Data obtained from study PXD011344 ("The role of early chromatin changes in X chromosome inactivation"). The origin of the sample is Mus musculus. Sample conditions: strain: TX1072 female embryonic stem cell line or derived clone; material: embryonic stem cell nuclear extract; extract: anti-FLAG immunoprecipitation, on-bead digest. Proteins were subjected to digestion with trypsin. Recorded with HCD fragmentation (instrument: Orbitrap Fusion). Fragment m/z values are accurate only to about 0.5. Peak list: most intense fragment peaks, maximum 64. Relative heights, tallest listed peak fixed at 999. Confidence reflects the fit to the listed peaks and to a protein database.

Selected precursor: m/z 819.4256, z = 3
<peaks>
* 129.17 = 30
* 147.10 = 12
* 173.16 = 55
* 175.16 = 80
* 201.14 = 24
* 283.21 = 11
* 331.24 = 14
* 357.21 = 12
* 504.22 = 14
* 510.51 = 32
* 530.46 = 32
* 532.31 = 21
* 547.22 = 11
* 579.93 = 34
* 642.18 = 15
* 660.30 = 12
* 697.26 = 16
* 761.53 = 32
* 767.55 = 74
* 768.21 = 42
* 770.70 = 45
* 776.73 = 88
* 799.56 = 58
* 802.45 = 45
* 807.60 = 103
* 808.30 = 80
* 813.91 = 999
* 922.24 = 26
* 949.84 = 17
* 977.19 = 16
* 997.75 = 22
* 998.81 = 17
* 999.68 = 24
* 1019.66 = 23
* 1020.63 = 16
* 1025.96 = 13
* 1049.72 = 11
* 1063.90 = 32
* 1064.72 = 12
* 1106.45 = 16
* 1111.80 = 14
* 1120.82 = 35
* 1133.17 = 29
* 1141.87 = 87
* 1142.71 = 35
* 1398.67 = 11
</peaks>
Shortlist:
1. ESRLEVQQLQADRDSLQERR [probable, 90%]
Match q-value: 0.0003; Source protein: Nestin (Nes, Q6P5H2); Location: 221-240; Species: Mus musculus; Order not shown by the fragments: R3-Q7, Q8-D12, R13-E18
Fragment annotation: 175.16 [y1], 530.46 [y8(2+)], 761.53 [b19(3+)], 776.73 [y19(3+)], 807.60 [y13(2+)], 1063.90 [b18(2+)], 1120.82 [y18(2+)], 1141.87 [b19(2+)]